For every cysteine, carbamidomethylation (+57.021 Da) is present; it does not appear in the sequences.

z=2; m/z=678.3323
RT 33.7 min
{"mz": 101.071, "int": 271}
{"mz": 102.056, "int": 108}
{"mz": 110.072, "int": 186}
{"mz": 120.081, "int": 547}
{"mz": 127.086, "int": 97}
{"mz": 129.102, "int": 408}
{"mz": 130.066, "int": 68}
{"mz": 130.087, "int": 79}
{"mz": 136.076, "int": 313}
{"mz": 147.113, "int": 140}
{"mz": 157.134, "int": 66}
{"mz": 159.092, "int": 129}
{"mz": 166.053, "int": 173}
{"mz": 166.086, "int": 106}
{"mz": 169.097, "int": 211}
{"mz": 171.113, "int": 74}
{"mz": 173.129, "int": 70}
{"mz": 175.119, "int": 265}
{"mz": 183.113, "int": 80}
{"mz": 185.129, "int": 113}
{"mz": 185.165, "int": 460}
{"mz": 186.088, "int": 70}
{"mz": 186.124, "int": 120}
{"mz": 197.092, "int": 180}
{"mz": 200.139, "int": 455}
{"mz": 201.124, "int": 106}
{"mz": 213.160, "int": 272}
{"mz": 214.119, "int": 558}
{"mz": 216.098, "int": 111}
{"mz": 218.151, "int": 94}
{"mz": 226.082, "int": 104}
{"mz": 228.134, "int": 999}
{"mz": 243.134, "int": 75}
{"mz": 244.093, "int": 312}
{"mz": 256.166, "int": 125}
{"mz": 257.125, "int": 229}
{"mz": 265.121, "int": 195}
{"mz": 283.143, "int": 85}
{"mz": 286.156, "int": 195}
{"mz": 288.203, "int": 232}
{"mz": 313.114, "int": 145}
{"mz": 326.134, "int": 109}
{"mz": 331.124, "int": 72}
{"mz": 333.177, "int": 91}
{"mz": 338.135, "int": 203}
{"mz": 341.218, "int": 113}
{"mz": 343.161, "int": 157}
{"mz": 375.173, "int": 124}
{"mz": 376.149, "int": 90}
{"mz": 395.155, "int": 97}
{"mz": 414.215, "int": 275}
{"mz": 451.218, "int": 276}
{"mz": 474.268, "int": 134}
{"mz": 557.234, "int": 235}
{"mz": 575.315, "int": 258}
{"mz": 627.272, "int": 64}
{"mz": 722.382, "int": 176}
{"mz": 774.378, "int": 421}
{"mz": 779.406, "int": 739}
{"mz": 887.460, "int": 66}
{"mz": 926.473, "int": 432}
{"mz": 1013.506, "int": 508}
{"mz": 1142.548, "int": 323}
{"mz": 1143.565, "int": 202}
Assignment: VNESFGFTGELR (prob. 99%)
Calculated mass: 1354.6517 Da; Precursor mass error: -1.2 ppm; Intensity explained: 37%; From protein: Elongation factor 2 (EFT1, P32324); Residues: 774-785; Species: Saccharomyces cerevisiae; Measured neutral mass: 1354.650 Da; Cleavage: one end was not made by the enzyme
Labelled peaks: 175.119 y1; 288.203 y2; 474.268 y4; 575.315 y5; 722.382 y6; 779.406 y7; 926.473 y8; 1013.506 y9; 1142.548 y10; 214.119 b2; 343.161 b3; 197.092 b2-NH3; 326.134 b3-NH3; 186.124 a2; 313.114 int NES-H2O; 331.124 int NES; 102.056 Imm-E; 120.081 Imm-F

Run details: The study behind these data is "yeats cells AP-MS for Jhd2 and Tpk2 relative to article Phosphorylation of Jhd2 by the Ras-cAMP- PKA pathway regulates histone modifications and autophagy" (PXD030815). Species of origin: Saccharomyces cerevisiae. The study asks how glucose availability, via the Ras-cAMP-PKA pathway, regulates histone H3K4 trimethylation through phosphorylation of the demethylase Jhd2 by the PKA subunit Tpk2. Affinity purification-mass spectrometry of tagged Jhd2 and Tpk2 from yeast was used to find interacting proteins and to map Jhd2 phosphorylation sites (S321, S340). Recorded for this sample: material: affinity-purified protein complexes from cell lysate; medium: YPD rich medium; time: grown to OD600 1.0; extract: anti-FLAG or IgG bead affinity purification, on-bead trypsin digest. The digesting enzyme was trypsin. The instrument in this experiment was Q Exactive HF; ions were fragmented by HCD.